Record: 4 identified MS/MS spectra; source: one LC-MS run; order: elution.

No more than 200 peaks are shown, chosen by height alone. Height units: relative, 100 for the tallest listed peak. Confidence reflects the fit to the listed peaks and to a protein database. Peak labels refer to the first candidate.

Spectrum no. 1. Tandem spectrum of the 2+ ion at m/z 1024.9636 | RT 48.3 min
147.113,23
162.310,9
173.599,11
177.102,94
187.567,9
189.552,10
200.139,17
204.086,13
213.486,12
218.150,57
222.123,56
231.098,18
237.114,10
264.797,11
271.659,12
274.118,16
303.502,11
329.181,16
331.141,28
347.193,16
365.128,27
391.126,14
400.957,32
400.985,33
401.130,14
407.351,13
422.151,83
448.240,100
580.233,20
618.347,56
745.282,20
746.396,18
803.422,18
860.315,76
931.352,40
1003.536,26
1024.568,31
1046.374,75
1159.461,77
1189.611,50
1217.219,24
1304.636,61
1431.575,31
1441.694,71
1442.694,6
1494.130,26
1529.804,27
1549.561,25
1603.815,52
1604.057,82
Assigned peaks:
ion	m/z
y_1	147.113
y_2	218.150
y_3	347.193
y_4	448.240
y_6	618.347
y_7	746.396
y_8	803.422
y_10	1003.536
y_12	1189.611
y_13	1304.636
y_14	1441.694
b_2	365.128
b_3	422.151
b_5	745.282
b_6	860.315
b_7	931.352
b_8	1046.374
b_9	1159.461
b_9++	580.233
b_12	1431.575
y_2-H2O	200.139
y_3-H2O	329.181
a_1	177.102
internal-TE	231.098
y_14 13C	1442.694
Match: (+57.02)-FC(+57.02)GWHDADLSGQGITEAK
Chance of being right: 85%

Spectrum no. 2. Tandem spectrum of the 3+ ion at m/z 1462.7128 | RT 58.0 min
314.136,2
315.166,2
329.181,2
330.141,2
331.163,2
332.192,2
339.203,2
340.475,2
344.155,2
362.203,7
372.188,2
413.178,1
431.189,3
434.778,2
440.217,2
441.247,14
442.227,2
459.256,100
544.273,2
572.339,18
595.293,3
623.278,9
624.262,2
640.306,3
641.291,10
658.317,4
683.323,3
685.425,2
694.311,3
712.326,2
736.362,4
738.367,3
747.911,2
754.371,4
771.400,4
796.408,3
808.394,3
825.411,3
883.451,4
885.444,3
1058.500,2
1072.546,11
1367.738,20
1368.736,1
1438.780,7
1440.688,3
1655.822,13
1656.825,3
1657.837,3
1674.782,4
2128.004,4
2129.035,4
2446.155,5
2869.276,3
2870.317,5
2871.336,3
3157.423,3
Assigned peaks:
ion	m/z
y_3	362.203
y_4	459.256
y_5	572.339
y_6	685.425
y_9	1072.546
y_12	1367.738
y_13	1438.780
y_15	1655.822
y_19	2129.035
y_22	2446.155
b_3	315.166
b_5	544.273
b_6	658.317
b_7	771.400
b_10	1058.500
y_4-H2O	441.247
y_4-NH3	442.227
y_39-H2O++	2128.004
b_6-H2O	640.306
b_6-NH3	641.291
b_7-NH3	754.371
b_8-NH3	825.411
internal-SEP	314.136
internal-TNL	329.181
internal-SNQ	330.141
internal-PLQ	339.203
internal-NQT	344.155
internal-SNQT	431.189
internal-PVVEEE	683.323
y_12 13C	1368.736
y_15 13C	1656.825
y_15 13C2	1657.837
Match: ISNQTNLASEPLQSTENITTDEKTN(+0.98)GC(+57.02)APVVEEEIIPTNK
Chance of being right: 85%

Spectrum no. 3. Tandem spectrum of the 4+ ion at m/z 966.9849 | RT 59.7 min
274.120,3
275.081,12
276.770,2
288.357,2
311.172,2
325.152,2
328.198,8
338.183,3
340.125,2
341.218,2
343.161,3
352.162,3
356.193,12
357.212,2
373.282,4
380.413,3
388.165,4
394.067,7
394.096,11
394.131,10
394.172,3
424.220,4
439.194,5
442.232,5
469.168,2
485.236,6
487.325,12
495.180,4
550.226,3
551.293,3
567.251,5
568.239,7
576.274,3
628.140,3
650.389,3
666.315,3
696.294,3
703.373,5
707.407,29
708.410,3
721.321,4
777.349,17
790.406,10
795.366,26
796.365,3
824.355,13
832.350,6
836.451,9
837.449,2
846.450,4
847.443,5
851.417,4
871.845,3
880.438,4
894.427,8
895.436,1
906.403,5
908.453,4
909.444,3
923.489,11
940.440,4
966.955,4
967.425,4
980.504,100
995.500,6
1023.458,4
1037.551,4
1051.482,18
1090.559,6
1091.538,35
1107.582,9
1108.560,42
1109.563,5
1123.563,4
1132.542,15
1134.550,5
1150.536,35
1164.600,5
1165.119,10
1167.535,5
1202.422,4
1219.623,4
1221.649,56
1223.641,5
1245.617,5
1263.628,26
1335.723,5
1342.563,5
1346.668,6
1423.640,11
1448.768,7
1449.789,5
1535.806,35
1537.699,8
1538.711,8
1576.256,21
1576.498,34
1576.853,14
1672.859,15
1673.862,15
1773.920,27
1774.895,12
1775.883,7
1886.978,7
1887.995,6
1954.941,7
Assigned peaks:
ion	m/z
y_3	373.282
y_4	487.325
y_5	650.389
y_6	707.407
y_7	836.451
y_8	923.489
y_9	980.504
y_10	1108.560
y_11	1221.649
y_13	1448.768
y_14	1535.806
y_15	1672.859
y_16	1773.920
y_17	1886.978
y_22++	1164.600
b_4	356.193
b_5	485.236
b_8	824.355
b_10	1051.482
b_11	1150.536
b_12	1263.628
b_13	1423.640
b_14	1537.699
b_18++	940.440
y_10-H2O	1090.559
y_10-NH3	1091.538
y_21-NH3++	1107.582
b_4-H2O	338.183
b_9-NH3	906.403
b_11-H2O	1132.542
b_12-H2O	1245.617
a_4	328.198
internal-LC(+57.02)	274.120
internal-C(+57.02)N	275.081
internal-SN(+0.98)H	340.125
internal-QVL	341.218
internal-PSAS	343.161
internal-N(+0.98)HV	352.162
internal-LC(+57.02)N	388.165
internal-SN(+0.98)HV	439.194
internal-PSASV	442.232
internal-ESN(+0.98)H	469.168
y_6 13C	708.410
y_7 13C	837.449
y_10 13C	1109.563
b_14 13C	1538.711
y_15 13C	1673.862
y_17 13C	1887.995
Match: AGQVESN(+0.98)HVQVLC(+57.02)NPSASVITHSNLLQGSEGYNLIK
Chance of being right: 90%

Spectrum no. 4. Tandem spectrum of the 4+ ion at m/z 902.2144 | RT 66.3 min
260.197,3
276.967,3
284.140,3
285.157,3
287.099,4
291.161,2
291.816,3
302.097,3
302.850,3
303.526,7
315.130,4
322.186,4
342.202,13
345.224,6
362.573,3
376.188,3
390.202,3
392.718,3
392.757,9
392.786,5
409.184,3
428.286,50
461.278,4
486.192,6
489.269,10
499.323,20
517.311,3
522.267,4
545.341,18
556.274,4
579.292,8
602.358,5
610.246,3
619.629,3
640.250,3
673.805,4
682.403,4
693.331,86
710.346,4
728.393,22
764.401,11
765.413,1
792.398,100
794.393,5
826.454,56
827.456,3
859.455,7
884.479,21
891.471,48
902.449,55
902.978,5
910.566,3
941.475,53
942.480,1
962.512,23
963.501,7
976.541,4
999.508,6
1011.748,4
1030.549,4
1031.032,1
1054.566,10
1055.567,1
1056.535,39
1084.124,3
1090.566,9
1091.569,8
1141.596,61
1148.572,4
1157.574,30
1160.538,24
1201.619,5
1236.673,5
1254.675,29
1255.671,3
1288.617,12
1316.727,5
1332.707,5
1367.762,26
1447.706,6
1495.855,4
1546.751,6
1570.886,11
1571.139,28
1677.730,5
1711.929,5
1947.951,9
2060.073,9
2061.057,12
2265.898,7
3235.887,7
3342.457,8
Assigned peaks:
ion	m/z
y_3	345.224
y_5	545.341
y_6	682.403
y_8	826.454
y_9	941.475
y_10	1054.566
y_11	1141.596
y_12	1254.675
y_13	1367.762
y_14	1495.855
y_16	1711.929
y_19	2060.073
y_19++	1030.549
b_4	409.184
b_5	522.267
b_6	579.292
b_7	693.331
b_8	792.398
b_9	891.471
b_10	962.512
b_12	1090.566
b_16	1447.706
b_17	1546.751
y_12-H2O	1236.673
a_8	764.401
internal-LGN	285.157
internal-DGN	287.099
internal-AGAD	315.130
y_8 13C	827.456
y_9 13C	942.480
y_10 13C	1055.567
b_12 13C	1091.569
y_12 13C	1255.671
Match: HVGDLGNVVAGADGNAVYNATDKLISLN(+0.98)GSHSIIGR
Chance of being right: 99%

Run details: Species: Schistosoma mansoni. Sample details: material: esophageal fragment; time: adult, 45 days after mouse infection. Peptides were produced with trypsin as the protease.